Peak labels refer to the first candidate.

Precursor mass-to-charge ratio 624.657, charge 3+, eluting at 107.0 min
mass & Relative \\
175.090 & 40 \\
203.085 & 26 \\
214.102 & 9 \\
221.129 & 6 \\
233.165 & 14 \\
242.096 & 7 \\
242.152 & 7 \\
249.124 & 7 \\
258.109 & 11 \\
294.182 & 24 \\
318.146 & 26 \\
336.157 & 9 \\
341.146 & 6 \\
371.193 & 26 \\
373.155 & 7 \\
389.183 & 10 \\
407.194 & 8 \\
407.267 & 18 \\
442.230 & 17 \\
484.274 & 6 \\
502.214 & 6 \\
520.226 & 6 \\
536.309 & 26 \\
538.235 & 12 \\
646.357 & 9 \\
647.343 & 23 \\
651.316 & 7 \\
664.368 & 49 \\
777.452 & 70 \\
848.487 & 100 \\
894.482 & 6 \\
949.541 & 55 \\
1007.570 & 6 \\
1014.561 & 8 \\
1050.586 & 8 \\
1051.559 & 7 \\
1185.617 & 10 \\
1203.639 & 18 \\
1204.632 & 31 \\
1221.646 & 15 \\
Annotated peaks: no assignments
Matches: unknown
Measured neutral mass: 1870.949 Da

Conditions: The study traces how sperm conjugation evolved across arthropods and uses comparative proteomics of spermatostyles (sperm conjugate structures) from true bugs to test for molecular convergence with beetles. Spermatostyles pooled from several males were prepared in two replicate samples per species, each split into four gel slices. Experimental condition: organism: Lepyronia quadrangularis; material: spermatostyles (pooled from several males); extract: SDS-PAGE gel slice, in-gel tryptic digest; fraction: gel slice 3. Protein cleavage by trypsin. Data were collected on Orbitrap Fusion Lumos.